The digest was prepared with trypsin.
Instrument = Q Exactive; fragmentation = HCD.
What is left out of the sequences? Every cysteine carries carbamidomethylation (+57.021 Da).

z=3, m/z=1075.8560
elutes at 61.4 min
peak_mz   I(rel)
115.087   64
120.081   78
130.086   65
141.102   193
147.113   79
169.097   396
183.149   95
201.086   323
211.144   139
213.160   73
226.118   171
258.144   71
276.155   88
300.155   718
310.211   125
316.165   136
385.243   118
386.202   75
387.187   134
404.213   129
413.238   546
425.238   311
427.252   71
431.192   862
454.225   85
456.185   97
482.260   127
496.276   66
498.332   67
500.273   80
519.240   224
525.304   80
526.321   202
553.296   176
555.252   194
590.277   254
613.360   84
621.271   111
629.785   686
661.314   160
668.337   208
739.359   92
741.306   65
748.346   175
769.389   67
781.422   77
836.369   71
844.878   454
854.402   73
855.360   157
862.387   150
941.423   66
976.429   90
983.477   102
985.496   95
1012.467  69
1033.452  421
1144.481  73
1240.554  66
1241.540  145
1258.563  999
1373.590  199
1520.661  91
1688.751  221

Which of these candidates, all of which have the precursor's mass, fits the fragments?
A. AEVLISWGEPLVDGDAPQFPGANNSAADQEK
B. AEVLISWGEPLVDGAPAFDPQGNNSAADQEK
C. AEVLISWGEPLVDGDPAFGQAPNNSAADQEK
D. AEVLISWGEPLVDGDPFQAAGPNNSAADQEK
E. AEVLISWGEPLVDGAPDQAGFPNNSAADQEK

Which one? B, AEVLISWGEPLVDGAPAFDPQGNNSAADQEK. Matching b and y ions: 15 for A, 22 for B, 15 for C, 15 for D and 17 for E.

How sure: very high
Ion assignments: 120.081 = imm. F, 130.086 = y1-NH3+, 141.102 = int AP-CO, 147.113 = y1+, 169.097 = int AP, 183.149 = int PL-CO, 201.086 = b2+, 211.144 = int PL, 213.160 = int VL, 226.118 = int PQ, 258.144 = y2-H2O+, 276.155 = y2+, 300.155 = b3+, 310.211 = int PLV, 316.165 = int PAF, 385.243 = a4+, 386.202 = y3-H2O+, 387.187 = y3-NH3+, 404.213 = y3+, 413.238 = b4+, 425.238 = int PLVD, 431.192 = int PAFD, 482.260 = int PLVDG, 519.240 = y4+, 526.321 = b5+, 553.296 = int PLVDGA, 590.277 = y5+, 613.360 = b6+, 621.271 = y12-NH3++, 629.785 = y12++, 661.314 = y6+, 748.346 = y7+, 781.422 = b7-H2O+, 836.369 = y16-NH3++, 844.878 = y16++, 862.387 = y8+, 976.429 = y9+, 985.496 = b9+, 1033.452 = y10+, 1144.481 = y11-NH3+, 1240.554 = y12-H2O+, 1241.540 = y12-NH3+, 1258.563 = y12+, 1373.590 = y13+, 1520.661 = y14+, 1688.751 = y16+